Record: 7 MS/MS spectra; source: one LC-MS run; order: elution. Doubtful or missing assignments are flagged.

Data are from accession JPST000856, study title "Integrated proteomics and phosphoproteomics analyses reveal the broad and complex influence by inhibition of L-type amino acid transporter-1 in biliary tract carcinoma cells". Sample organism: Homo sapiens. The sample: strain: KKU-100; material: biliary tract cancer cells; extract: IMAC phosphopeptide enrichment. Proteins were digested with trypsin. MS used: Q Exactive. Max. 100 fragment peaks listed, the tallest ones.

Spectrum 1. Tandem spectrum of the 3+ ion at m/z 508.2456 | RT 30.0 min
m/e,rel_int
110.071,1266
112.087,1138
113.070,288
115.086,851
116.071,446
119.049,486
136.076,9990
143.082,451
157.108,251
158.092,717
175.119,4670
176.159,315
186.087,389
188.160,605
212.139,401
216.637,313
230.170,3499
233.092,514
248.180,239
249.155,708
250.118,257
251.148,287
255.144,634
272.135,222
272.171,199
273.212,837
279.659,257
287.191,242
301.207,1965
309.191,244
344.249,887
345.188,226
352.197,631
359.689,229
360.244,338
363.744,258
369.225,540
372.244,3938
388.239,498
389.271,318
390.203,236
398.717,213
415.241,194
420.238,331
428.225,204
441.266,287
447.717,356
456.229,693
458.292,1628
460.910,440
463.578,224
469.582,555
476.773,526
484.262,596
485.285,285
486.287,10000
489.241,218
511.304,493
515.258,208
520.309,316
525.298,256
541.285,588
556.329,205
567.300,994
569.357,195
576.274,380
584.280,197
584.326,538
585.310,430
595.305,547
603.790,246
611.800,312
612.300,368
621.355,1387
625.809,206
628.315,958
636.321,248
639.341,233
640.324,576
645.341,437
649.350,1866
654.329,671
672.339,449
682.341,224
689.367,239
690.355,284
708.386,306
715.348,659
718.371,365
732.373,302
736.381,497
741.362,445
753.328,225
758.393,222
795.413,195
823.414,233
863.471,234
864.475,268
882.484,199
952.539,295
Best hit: [TMT6plex]-AANYSSTS[Phospho]TRR
Conf.: highly likely, 90%
Alternative assignments: [TMT6plex]-AANYSST[Phospho]STRR [less likely, 5%]
The site of the modification is ambiguous.
PTMs: a TMT 6/10/11-plex tag on the N-terminus and phosphorylation on S8
Monoisotopic mass: 1521.7140 Da
Bond coverage: 8 of 10
From protein: Transmembrane protein 43 (TMEM43, Q9BTV4)
Fragment assignments (first sequence):
- 112.087: imm. R-17
- 136.076: imm. Y
- 157.108: y1-18
- 158.092: y1-17
- 175.119: y1
- 186.087: AN internal
- 216.637: y3^2
- 230.170: intact tag
- 251.148: y4-98^2
- 273.212: a1
- 301.207: b1
- 344.249: a2
- 345.188: y6-98^2
- 372.244: b2
- 415.241: y3-17
- 458.292: a3
- 486.287: b3
- 621.355: a4
- 649.350: b4
- 689.367: y6-98
- 708.386: a5
- 718.371: b5-18
- 736.381: b5
- 795.413: a6
- 823.414: b6

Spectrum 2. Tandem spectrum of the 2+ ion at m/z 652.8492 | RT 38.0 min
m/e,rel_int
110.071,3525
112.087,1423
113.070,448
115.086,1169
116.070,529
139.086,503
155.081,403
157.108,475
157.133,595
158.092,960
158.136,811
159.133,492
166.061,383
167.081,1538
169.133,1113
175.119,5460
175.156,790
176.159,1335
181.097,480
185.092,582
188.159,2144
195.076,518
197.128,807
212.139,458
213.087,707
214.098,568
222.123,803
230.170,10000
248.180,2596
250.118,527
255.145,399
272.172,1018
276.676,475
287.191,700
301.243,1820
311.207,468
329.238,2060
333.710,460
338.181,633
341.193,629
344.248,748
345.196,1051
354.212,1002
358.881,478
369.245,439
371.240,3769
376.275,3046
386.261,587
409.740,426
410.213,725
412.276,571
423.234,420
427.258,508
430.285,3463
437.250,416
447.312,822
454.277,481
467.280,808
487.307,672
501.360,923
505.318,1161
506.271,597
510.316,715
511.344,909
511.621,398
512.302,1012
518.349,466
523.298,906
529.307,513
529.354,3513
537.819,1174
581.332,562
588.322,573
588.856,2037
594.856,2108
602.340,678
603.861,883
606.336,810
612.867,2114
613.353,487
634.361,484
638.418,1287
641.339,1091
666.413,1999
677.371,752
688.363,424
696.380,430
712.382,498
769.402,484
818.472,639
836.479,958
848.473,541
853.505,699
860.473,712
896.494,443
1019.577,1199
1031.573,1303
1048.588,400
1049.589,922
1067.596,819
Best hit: [TMT6plex]-VTVHST[Phospho]PVR
Conf.: highly likely, 95%
Alternative assignments: n/a
PTMs: a TMT 6/10/11-plex tag on the N-terminus and phosphorylation on T6
Monoisotopic mass: 1303.6852 Da
Bond coverage: 6 of 8
From protein: G2 and S phase-expressed protein 1 (GTSE1, Q9NYZ3)
Fragment assignments:
- 110.071: imm. H
- 112.087: imm. R-17
- 157.108: y1-18
- 158.092: y1-17
- 175.119: y1
- 230.170: intact tag
- 301.243: a1
- 329.238: b1
- 333.710: b4^2
- 338.181: TVH internal
- 354.212: y3-17
- 371.240: y3
- 412.276: b2-18
- 430.285: b2
- 454.277: y4-98
- 501.360: a3
- 511.344: b3-18
- 529.354: b3
- 603.861: prec-98^2
- 638.418: a4
- 666.413: b4
- 836.479: b6-98

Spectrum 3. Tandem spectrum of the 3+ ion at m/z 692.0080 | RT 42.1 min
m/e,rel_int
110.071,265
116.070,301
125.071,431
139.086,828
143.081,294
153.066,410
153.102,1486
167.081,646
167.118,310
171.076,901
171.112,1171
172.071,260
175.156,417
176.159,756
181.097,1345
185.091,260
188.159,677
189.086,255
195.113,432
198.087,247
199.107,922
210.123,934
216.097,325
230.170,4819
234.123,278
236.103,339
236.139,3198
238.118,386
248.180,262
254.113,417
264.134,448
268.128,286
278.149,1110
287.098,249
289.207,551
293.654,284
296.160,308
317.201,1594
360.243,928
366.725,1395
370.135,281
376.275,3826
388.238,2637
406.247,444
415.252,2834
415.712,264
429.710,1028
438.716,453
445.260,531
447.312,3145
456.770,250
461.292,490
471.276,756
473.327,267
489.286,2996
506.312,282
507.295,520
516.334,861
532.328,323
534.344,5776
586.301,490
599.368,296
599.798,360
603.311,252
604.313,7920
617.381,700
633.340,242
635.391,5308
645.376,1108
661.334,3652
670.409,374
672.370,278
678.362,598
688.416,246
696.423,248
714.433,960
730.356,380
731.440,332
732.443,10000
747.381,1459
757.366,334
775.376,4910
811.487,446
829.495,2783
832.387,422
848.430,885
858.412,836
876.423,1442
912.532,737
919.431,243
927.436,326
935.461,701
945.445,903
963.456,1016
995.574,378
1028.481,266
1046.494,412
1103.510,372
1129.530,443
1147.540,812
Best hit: [TMT6plex]-SATDGNTSTT[Phospho]PPTSAK[TMT6plex]
Conf.: almost certain, 98%
Alternative assignments: n/a
PTMs: a TMT 6/10/11-plex tag on the N-terminus, phosphorylation on T10 and a TMT 6/10/11-plex tag on K16
Monoisotopic mass: 2073.0033 Da
Bond coverage: 14 of 15
From protein: Cullin-4B (CUL4B, Q13620)
Fragment assignments:
- 167.118: PP-28 internal
- 171.076: TS-18 internal
- 171.112: PT-28 internal
- 172.071: GN internal
- 181.097: PT-18 internal
- 189.086: TS internal
- 195.113: PP internal
- 198.087: NT-18 internal
- 199.107: PT internal
- 216.097: NT internal
- 230.170: intact tag
- 278.149: PPT-18 internal
- 287.098: DGN internal
- 289.207: a1
- 296.160: PPT internal
- 317.201: b1
- 360.243: a2
- 366.725: y5^2
- 376.275: y1
- 388.238: b2
- 406.247: y6-18^2
- 415.252: y6^2
- 447.312: y2
- 456.770: y7-98^2
- 461.292: a3
- 471.276: b3-18
- 489.286: b3
- 507.295: y8-98^2
- 516.334: y3-18
- 534.344: y3
- 586.301: b4-18
- 599.798: y9^2
- 604.313: b4
- 617.381: y4-18
- 633.340: a5
- 635.391: y4
- 661.334: b5
- 714.433: y5-18
- 732.443: y5
- 747.381: a6
- 757.366: b6-18
- 775.376: b6
- 811.487: y6-18
- 829.495: y6
- 848.430: a7
- 858.412: b7-18
- 876.423: b7
- 912.532: y7-98
- 935.461: a8
- 945.445: b8-18
- 963.456: b8
- 1046.494: b9-18
- 1147.540: b10-98

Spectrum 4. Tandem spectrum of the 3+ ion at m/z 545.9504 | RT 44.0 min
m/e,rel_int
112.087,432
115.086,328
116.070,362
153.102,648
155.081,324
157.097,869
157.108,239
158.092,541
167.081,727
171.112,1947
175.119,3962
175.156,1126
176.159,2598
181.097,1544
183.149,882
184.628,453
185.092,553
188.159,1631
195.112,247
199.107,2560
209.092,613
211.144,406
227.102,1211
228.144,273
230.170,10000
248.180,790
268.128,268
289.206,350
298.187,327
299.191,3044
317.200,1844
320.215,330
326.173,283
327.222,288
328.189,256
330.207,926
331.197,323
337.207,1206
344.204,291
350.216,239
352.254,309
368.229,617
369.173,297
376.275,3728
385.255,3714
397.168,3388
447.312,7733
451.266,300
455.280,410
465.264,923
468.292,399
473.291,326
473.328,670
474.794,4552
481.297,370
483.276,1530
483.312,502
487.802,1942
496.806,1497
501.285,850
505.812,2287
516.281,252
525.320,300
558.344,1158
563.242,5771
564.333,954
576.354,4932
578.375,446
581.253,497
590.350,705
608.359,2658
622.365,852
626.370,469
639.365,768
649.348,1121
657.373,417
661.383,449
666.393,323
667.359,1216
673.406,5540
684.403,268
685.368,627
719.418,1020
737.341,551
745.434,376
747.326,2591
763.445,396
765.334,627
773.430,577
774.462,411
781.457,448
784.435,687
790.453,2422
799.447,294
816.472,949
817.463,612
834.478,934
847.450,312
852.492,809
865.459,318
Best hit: [TMT6plex]-S[Phospho]PSPSPTPEAK[TMT6plex]
Conf.: highly likely, 85%
Alternative assignments: [TMT6plex]-SPS[Phospho]PSPTPEAK[TMT6plex] [less likely, 10%]
The site of the modification is ambiguous.
PTMs: a TMT 6/10/11-plex tag on the N-terminus, phosphorylation on S1 and a TMT 6/10/11-plex tag on K11
Monoisotopic mass: 1634.8322 Da
Bond coverage: 7 of 10
From protein: SWI/SNF complex subunit SMARCC2 (SMARCC2, Q8TAQ2)
Fragment assignments (first sequence):
- 230.170: intact tag
- 337.207: y4^2
- 369.173: a1
- 376.275: y1
- 397.168: b1
- 447.312: y2
- 483.276: b3-98
- 558.344: y3-18
- 563.242: b3-18
- 576.354: y3
- 581.253: b3
- 667.359: b5-98
- 673.406: y4
- 737.341: a5
- 747.326: b5-18
- 765.334: b5
- 865.459: b7-98

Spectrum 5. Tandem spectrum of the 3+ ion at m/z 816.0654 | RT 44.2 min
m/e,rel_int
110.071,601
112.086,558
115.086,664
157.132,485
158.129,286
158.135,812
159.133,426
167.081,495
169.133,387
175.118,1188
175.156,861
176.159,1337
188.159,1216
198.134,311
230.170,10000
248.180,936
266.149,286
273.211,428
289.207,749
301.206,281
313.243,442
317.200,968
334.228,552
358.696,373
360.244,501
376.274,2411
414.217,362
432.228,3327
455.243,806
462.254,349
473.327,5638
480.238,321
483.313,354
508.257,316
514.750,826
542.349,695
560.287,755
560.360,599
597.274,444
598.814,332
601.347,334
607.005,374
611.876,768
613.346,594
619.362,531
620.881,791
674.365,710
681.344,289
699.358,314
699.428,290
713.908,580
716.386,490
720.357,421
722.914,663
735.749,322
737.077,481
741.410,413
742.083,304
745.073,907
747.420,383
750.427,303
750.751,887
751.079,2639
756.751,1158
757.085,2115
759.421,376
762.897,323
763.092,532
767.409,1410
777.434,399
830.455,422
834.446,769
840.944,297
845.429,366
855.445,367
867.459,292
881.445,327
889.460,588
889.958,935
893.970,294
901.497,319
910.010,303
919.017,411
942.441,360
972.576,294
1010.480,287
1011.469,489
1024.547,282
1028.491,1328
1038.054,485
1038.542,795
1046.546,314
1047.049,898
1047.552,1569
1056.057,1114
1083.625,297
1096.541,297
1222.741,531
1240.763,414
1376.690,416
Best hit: [TMT6plex]-SDQRENS[Phospho]PVQSIRS[Phospho]PK[TMT6plex]
Conf.: about even, 50%
Alternative assignments: [TMT6plex]-SDQRENS[Phospho]PVQS[Phospho]IRSPK[TMT6plex] [about even, 45%]
The site of the modification is ambiguous.
From protein: Treslin (TICRR, Q7Z2Z1)
Fragment assignments (first sequence):
- 112.086: imm. R-17
- 230.170: intact tag
- 289.207: a1
- 317.200: b1
- 358.696: b4^2
- 376.274: y1
- 414.217: b2-18
- 432.228: b2
- 473.327: y2
- 480.238: b6^2
- 514.750: b7-98^2
- 542.349: y3-98
- 560.287: b3
- 611.876: y9-98^2
- 699.358: b4-17
- 716.386: b4
- 720.357: b11-98^2
- 845.429: b5
- 942.441: b6-17
- 1028.491: b7-98
- 1222.741: y9-98

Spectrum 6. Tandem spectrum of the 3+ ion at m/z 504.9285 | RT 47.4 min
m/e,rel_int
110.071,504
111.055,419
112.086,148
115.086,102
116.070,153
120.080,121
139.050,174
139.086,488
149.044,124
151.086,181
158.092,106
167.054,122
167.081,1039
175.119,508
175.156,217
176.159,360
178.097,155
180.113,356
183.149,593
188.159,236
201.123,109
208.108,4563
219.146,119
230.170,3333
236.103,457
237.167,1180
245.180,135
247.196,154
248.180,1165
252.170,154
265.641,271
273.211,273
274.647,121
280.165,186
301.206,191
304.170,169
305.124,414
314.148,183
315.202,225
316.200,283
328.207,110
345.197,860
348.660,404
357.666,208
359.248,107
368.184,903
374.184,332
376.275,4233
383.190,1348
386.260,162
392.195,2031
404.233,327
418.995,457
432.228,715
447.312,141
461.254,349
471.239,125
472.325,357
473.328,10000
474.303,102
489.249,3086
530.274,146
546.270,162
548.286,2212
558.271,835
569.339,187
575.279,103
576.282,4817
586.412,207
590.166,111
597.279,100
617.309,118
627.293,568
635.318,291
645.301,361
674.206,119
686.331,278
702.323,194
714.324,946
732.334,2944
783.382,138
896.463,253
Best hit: [TMT6plex]-DSGSSS[Phospho]PLPK[TMT6plex]
Conf.: highly likely, 90%
Alternative assignments: [TMT6plex]-DSGSS[Phospho]SPLPK[TMT6plex] [less likely, 10%]
The site of the modification is ambiguous.
PTMs: a TMT 6/10/11-plex tag on the N-terminus, phosphorylation on S6 and a TMT 6/10/11-plex tag on K10
Monoisotopic mass: 1511.7638 Da
Bond coverage: 7 of 9
From protein: Glucocorticoid-induced transcript 1 protein (GLCCI1, Q86VQ1)
Fragment assignments (first sequence):
- 230.170: intact tag
- 237.167: y2^2
- 345.197: b1
- 359.248: y1-17
- 376.275: y1
- 404.233: a2
- 432.228: b2
- 461.254: a3
- 471.239: b3-18
- 473.328: y2
- 489.249: b3
- 548.286: a4
- 558.271: b4-18
- 576.282: b4
- 586.412: y3
- 645.301: b5-18
- 732.334: b6-98

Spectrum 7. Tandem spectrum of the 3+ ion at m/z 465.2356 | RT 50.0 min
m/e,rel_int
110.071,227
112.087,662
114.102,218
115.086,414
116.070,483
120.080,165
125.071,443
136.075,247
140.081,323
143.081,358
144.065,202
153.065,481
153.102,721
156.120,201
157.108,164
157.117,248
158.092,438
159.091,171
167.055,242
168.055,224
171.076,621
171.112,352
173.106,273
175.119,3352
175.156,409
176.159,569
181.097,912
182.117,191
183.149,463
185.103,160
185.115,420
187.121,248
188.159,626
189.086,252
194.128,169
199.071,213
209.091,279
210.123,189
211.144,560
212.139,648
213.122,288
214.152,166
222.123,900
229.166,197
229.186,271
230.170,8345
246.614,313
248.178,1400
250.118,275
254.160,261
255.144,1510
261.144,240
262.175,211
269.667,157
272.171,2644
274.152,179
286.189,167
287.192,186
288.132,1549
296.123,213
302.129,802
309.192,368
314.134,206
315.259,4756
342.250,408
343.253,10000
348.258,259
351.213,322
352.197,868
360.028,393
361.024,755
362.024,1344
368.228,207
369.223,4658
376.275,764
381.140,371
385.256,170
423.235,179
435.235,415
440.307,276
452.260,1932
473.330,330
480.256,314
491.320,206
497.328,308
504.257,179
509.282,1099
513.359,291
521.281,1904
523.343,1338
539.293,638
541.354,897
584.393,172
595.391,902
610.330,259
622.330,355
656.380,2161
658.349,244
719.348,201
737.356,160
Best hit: [TMT6plex]-IPTDTST[Phospho]PPR
Conf.: highly likely, 95%
Alternative assignments: n/a
PTMs: a TMT 6/10/11-plex tag on the N-terminus and phosphorylation on T7
Monoisotopic mass: 1392.6853 Da
Bond coverage: 7 of 9
From protein: Circadian locomoter output cycles protein kaput (CLOCK, O15516)
Fragment assignments:
- 112.087: imm. R-17
- 157.108: y1-18
- 158.092: y1-17
- 171.076: TS-18 internal
- 175.119: y1
- 185.115: y3^2
- 189.086: TS internal
- 230.170: intact tag
- 254.160: y2-18
- 255.144: y2-17
- 272.171: y2
- 296.123: PTD-18 internal
- 314.134: PTD internal
- 315.259: a1
- 343.253: b1
- 351.213: y3-18
- 352.197: y3-17
- 369.223: y3
- 440.307: b2
- 452.260: y4-98
- 513.359: a3
- 523.343: b3-18
- 539.293: y5-98
- 541.354: b3
- 656.380: b4